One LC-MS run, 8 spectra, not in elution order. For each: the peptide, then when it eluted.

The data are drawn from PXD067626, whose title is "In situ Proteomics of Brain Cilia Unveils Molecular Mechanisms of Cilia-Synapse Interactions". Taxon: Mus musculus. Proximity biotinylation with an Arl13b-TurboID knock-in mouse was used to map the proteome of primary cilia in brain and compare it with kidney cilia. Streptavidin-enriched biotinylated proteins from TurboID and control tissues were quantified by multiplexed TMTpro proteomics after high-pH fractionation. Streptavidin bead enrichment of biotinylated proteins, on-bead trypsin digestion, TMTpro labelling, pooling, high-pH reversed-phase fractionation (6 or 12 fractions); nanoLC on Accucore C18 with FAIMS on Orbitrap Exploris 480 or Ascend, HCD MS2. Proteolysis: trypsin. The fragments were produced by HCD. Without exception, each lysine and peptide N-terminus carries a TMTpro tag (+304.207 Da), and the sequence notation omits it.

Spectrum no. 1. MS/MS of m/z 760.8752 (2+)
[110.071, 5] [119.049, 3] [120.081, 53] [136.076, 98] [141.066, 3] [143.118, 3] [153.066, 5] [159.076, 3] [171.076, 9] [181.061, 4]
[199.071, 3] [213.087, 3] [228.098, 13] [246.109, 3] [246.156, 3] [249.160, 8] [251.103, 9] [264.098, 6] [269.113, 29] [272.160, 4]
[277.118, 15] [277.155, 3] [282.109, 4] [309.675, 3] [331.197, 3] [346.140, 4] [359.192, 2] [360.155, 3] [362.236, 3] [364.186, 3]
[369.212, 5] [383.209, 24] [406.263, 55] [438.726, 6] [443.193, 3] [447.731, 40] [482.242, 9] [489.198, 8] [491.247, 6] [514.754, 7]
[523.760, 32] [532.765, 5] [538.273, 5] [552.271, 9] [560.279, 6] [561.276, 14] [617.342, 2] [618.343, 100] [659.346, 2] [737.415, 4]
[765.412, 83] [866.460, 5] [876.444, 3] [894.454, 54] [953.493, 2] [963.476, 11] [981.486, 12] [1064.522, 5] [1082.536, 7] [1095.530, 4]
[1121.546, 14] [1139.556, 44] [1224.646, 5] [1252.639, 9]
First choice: TPDFESTGLYS
Confidence: confident
Annotation: [(618.343, "b3"), (136.076, "immonium Y"), (765.412, "b4"), (406.263, "b1"), (894.454, "b5"), (120.081, "immonium F"), (1139.556, "b8"), (269.113, "y2"), (277.118, "int FE"), (1121.546, "b8-H2O"), (228.098, "int STG-H2O"), (981.486, "b6"), (963.476, "b6-H2O"), (251.103, "y2-H2O"), (1252.639, "b9"), (489.198, "int PDFE"), (249.160, "int LY-CO"), (1082.536, "b7"), (1224.646, "a9"), (1064.522, "b7-H2O"), (866.460, "a5"), (737.415, "a4"), (272.160, "int TGL"), (246.109, "int STG"), (213.087, "int PD"), (159.076, "int TG"), (876.444, "b5-H2O"), (364.186, "y3-H2O"), (277.155, "int LY"), (141.066, "int TG-H2O"), (360.155, "int PDF"), (953.493, "a6"), (359.192, "int STGL")]
Retention time: 41.5 min

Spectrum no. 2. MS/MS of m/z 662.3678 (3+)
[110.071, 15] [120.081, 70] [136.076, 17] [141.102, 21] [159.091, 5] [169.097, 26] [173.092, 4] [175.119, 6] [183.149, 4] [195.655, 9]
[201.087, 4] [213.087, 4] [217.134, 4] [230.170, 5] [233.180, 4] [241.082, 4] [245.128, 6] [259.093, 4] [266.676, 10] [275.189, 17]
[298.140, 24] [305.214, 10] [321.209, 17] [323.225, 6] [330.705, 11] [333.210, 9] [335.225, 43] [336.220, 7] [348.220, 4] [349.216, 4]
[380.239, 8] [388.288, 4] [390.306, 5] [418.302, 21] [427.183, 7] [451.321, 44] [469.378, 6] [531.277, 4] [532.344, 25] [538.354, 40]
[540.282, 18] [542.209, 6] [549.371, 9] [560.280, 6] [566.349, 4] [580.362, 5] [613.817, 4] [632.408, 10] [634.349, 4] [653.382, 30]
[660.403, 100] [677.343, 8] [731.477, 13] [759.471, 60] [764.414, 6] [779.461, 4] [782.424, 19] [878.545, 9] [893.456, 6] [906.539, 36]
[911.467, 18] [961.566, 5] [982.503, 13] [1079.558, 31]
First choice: INQVFPAEEDSK
Confidence: confident
Annotation: [(660.403, "b3"), (120.081, "immonium F"), (759.471, "b4"), (451.321, "y1"), (538.354, "y2"), (906.539, "b5"), (1079.558, "y7"), (653.382, "y3"), (169.097, "int PA"), (532.344, "b2"), (298.140, "int PAE"), (418.302, "b1"), (141.102, "int PA-CO"), (782.424, "y4"), (911.467, "y5"), (540.282, "y7 2+"), (731.477, "a4"), (982.503, "y6"), (632.408, "a3"), (305.214, "whole tag"), (878.545, "a5"), (427.183, "int PAEE"), (893.456, "y5-H2O"), (542.209, "int PAEED"), (764.414, "y4-H2O"), (245.128, "int FP"), (390.306, "a1"), (531.277, "y7-H2O 2+"), (217.134, "int FP-CO"), (201.087, "int AE"), (241.082, "int EE-H2O"), (173.092, "int AE-CO"), (613.817, "y8 2+"), (259.093, "int EE")]
Retention time: 42.3 min

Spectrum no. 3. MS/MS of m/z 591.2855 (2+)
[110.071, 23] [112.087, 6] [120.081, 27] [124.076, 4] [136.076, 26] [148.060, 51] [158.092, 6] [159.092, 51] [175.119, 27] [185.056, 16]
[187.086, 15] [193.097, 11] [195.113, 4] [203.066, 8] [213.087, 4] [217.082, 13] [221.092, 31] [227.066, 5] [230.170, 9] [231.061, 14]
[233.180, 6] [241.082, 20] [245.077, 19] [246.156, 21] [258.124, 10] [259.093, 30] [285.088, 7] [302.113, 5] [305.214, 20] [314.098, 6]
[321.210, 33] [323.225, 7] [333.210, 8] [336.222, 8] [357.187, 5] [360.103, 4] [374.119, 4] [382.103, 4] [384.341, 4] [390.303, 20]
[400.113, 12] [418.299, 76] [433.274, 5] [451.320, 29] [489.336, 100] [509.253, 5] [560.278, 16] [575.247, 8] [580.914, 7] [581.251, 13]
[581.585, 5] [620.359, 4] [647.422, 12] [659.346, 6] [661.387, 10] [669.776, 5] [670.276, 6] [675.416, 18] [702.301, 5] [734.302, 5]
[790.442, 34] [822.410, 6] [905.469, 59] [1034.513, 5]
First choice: IAWDDEE
Confidence: confident
Annotation: [(489.336, "b2"), (418.299, "b1"), (905.469, "b5"), (148.060, "y1"), (159.092, "immonium W"), (790.442, "b4"), (259.093, "y2-H2O"), (305.214, "whole tag"), (390.303, "a1"), (245.077, "int DE"), (675.416, "b3"), (231.061, "int DD"), (217.082, "int DE-CO"), (647.422, "a3"), (258.124, "int AW"), (203.066, "int DD-CO"), (1034.513, "b6"), (227.066, "int DE-H2O"), (302.113, "int WD"), (374.119, "y3-H2O"), (360.103, "int DDE")]
Retention time: 36.1 min

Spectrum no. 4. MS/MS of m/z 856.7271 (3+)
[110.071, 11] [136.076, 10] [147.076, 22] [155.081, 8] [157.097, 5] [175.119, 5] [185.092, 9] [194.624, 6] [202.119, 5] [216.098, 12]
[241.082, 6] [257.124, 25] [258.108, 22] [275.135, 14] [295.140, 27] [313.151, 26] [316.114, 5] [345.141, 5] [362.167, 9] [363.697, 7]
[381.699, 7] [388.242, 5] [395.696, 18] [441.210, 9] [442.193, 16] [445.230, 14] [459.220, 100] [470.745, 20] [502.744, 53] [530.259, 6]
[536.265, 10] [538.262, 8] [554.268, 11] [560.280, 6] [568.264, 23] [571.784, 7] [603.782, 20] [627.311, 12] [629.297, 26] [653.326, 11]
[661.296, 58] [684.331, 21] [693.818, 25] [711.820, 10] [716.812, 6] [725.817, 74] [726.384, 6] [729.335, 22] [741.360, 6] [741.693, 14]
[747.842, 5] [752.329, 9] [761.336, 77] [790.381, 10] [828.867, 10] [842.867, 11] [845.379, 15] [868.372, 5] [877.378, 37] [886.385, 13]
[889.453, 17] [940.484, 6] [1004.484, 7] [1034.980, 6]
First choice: NSM(ox)HVDMADEAYSIGPAPSQQ
Confidence: confident
Annotation: [(459.220, "y4"), (761.336, "b11 2+"), (725.817, "b10 2+"), (661.296, "b9 2+"), (502.744, "b6 2+"), (877.378, "b13-H2O 2+"), (295.140, "int PSQ-H2O"), (313.151, "int PSQ"), (257.124, "y2-H2O"), (568.264, "b7 2+"), (147.076, "y1"), (258.108, "y2-NH3"), (684.331, "y7"), (603.782, "b8 2+"), (395.696, "b4 2+"), (889.453, "b5"), (442.193, "y4-NH3"), (445.230, "b5 2+"), (275.135, "y2"), (886.385, "b13 2+"), (627.311, "y6"), (216.098, "int SQ"), (653.326, "b3"), (842.867, "b12 2+"), (110.071, "immonium H"), (790.381, "b4"), (136.076, "immonium Y"), (185.092, "int PS"), (362.167, "y3"), (752.329, "b11-H2O 2+"), (441.210, "y4-H2O"), (155.081, "int GP"), (1004.484, "b6"), (716.812, "b10-H2O 2+"), (726.384, "b4-CH4SO"), (530.259, "y5"), (940.484, "b6-CH4SO"), (345.141, "y3-NH3"), (316.114, "int ADE"), (157.097, "int PS-CO")]
Retention time: 32.1 min

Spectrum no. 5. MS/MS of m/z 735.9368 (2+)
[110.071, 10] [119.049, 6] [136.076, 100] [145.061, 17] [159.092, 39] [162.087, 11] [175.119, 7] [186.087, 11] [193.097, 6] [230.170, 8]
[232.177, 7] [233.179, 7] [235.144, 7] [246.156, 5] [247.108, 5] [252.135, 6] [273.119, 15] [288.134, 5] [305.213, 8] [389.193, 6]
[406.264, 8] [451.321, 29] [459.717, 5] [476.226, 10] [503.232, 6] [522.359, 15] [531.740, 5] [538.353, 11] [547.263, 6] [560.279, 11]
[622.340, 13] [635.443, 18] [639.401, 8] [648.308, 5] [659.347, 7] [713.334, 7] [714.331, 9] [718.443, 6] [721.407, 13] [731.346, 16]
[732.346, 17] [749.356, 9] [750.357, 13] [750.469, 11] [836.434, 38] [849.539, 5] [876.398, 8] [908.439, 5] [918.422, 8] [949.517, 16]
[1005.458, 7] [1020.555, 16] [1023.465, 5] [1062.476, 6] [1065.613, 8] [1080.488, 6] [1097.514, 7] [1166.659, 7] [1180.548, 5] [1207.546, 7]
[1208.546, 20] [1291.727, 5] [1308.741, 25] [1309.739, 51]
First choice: TSEVDLAK
Confidence: confident
Annotation: [(836.434, "b5"), (451.321, "y1"), (635.443, "y3"), (1020.555, "b7"), (949.517, "b6"), (522.359, "y2"), (622.340, "b3"), (721.407, "b4"), (750.469, "y4"), (305.213, "whole tag"), (406.264, "b1"), (1065.613, "y7"), (849.539, "y5")]
Retention time: 27.3 min

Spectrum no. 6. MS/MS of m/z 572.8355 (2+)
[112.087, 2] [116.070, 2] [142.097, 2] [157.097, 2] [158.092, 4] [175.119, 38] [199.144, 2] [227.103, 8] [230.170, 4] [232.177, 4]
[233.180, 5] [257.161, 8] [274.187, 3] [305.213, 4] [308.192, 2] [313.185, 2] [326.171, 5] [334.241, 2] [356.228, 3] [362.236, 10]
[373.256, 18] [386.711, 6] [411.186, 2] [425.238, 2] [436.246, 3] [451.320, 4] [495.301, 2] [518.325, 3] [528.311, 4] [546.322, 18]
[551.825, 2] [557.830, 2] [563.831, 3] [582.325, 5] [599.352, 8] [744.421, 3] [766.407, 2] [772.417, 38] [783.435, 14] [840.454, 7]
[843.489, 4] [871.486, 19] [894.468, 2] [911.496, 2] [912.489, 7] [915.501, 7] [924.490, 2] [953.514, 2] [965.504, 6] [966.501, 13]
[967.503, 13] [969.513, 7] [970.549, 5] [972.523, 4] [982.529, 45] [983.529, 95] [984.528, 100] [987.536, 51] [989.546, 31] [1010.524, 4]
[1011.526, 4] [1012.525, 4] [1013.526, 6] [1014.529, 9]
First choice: GPSPEVVR
Confidence: confident
Annotation: [(772.417, "b5"), (175.119, "y1"), (871.486, "b6"), (373.256, "y3"), (546.322, "b3"), (783.435, "y7"), (362.236, "b1"), (257.161, "y2-NH3"), (599.352, "y5"), (326.171, "int PEV"), (970.549, "b7"), (582.325, "y5-NH3"), (843.489, "a6"), (528.311, "b3-H2O"), (305.213, "whole tag"), (158.092, "y1-NH3"), (744.421, "a5"), (274.187, "y2"), (356.228, "y3-NH3"), (563.831, "precursor-H2O 2+"), (518.325, "a3"), (112.087, "immonium R-NH3"), (425.238, "int PEVV"), (766.407, "y7-NH3"), (411.186, "int PSPE"), (334.241, "a1")]
Retention time: 13.5 min

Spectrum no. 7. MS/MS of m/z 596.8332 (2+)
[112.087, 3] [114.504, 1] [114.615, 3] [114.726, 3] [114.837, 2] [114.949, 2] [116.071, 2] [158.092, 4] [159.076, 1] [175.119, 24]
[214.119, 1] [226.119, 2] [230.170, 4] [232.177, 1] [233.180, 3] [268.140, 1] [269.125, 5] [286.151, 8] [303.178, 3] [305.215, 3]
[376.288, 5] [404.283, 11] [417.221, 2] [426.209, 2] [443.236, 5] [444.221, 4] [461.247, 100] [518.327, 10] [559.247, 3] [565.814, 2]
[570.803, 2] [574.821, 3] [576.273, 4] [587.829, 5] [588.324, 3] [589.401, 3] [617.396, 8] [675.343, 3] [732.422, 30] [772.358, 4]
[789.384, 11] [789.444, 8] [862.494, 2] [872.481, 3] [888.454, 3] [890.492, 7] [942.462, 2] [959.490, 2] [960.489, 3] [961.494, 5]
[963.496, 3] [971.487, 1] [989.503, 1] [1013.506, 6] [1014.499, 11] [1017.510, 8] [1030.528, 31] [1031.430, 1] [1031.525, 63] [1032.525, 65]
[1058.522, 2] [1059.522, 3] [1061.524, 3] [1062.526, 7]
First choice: VNVDGTQR
Confidence: confident
Annotation: [(461.247, "y4"), (732.422, "b4"), (175.119, "y1"), (789.384, "y7"), (404.283, "b1"), (518.327, "b2"), (286.151, "y2-NH3"), (789.444, "b5"), (617.396, "b3"), (890.492, "b6"), (376.288, "a1"), (587.829, "precursor-H2O 2+"), (443.236, "y4-H2O"), (772.358, "y7-NH3"), (158.092, "y1-NH3"), (444.221, "y4-NH3"), (576.273, "y5"), (872.481, "b6-H2O"), (303.178, "y2"), (588.324, "precursor-NH3 2+"), (112.087, "immonium R-NH3"), (305.215, "whole tag"), (589.401, "a3"), (675.343, "y6"), (559.247, "y5-NH3"), (862.494, "a6"), (159.076, "int GT"), (214.119, "int NV")]
Retention time: 10.5 min

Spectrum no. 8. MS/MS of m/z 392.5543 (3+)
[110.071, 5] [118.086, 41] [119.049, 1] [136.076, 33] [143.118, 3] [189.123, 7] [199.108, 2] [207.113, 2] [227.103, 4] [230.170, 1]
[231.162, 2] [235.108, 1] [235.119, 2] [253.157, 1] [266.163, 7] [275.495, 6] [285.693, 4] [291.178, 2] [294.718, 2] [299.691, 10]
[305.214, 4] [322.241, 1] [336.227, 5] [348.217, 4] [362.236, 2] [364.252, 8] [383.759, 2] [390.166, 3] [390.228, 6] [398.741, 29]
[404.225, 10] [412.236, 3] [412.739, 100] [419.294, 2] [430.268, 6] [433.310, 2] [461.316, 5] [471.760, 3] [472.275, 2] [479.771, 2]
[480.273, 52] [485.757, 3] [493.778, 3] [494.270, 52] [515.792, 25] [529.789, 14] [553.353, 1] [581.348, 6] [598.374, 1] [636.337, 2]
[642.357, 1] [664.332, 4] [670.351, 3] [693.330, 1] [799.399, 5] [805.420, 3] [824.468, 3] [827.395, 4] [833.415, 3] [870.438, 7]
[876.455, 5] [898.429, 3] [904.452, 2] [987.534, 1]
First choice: RHPEYAV
Confidence: confident
Annotation: [(412.739, "b4 2+"), (494.270, "b5 2+"), (118.086, "y1"), (136.076, "immonium Y"), (529.789, "b6 2+"), (299.691, "b2 2+"), (404.225, "b4-NH3 2+"), (189.123, "y2"), (581.348, "b2-NH3"), (461.316, "b1"), (110.071, "immonium H"), (227.103, "int PE"), (305.214, "whole tag"), (348.217, "b3 2+"), (390.166, "int PEY"), (824.468, "b4"), (485.757, "b5-NH3 2+"), (231.162, "b1 2+"), (291.178, "b2-NH3 2+"), (235.119, "int HP"), (199.108, "int PE-CO"), (207.113, "int YA-CO"), (598.374, "b2"), (235.108, "int YA"), (987.534, "b5")]
Retention time: 8.9 min